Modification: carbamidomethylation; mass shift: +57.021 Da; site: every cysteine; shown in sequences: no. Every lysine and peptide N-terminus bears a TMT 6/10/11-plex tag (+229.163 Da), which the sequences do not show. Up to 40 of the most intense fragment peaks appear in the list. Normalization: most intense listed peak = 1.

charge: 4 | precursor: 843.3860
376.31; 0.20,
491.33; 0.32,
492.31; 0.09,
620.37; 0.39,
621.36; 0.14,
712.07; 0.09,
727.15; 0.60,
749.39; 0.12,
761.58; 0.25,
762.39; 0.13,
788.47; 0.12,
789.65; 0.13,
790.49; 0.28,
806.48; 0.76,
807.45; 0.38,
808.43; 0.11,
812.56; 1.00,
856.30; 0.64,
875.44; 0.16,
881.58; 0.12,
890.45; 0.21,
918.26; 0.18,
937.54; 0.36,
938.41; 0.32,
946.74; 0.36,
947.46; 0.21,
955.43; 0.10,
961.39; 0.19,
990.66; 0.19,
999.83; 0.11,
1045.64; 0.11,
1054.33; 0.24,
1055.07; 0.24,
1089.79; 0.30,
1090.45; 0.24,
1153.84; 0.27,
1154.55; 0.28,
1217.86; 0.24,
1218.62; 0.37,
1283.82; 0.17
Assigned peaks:
376.31  y1
491.33  y2
492.31  y2 13C
620.37  y3
621.36  y3 13C
712.07  b9++
749.39  y4
761.58  b10++
806.48  y5
807.45  y5 13C
937.54  y6
946.74  b14++
1054.33  b16++
1055.07  y17++
1089.79  b17++
1090.45  b6
1153.84  b18++
1217.86  b19++
Peptide: CDDWFHGDCVGLSLSQAQQMGEEDK
Estimated probability: 99%
Mods: only the fixed ones; Formula: C136[13C]8H218N36[15N]2O49S3; Matched intensity: 47%; Bonds covered: 14 of 24; Source protein: PHD finger protein 3 (PHF3, Q92576); Organism: Homo sapiens; Residues the ladder does not order: C1-H6, G7-D8, G11-L14, S15-Q16

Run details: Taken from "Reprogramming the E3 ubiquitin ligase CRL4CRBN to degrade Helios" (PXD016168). The biological material was derived from Homo sapiens. Conditions of this sample: run type: fraction series; strain: Jurkat; material: cells; health: T-cell acute lymphoblastic leukemia cell line; time: 4 hours; tmt channels: vehicle (DMSO) x3, ALV1 1 µM, ALV2 1 µM; fraction: 7. Proteolysis was carried out with trypsin. Instrument used: Orbitrap Fusion Lumos. Fragmentation used: CID. Expect fragment mass errors of up to 0.5 m/z.